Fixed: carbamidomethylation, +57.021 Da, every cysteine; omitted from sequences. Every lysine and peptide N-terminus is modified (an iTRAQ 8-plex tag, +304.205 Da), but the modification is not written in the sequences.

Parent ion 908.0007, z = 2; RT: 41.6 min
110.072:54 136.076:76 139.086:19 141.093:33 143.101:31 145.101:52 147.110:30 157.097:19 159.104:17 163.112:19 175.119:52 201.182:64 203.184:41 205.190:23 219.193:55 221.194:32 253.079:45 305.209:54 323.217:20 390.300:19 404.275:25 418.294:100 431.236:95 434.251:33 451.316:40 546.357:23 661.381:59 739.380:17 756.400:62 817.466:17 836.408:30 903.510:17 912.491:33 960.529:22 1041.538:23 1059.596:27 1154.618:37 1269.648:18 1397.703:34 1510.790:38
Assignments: 175.119: y1 | 431.236: y3 | 756.400: y6 | 912.491: y8 | 1041.538: y9 | 1154.618: y10 | 1269.648: y11 | 1397.703: y12 | 418.294: b1 | 546.357: b2 | 661.381: b3 | 903.510: b5 | 960.529: b6 | 1059.596: b7 | 739.380: y6-NH3 | 390.300: a1 | 157.097: GV internal
First choice: IQDIEGVPIDQQR [99%]
Mods: only the fixed ones
Mass error: +1.5 ppm
Share of listed intensity explained: 44%
Backbone bonds with an ion: 9 of 12
Order taken from the database: P8-D10

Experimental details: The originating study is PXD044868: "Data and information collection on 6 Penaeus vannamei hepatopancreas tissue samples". In terms of species, the sample is from Penaeus vannamei. Sample details: material: hepatopancreas; treatment: white spot syndrome virus infection; time: 12 h post infection. Digestion enzyme: trypsin. Spectrometer: Q Exactive HF.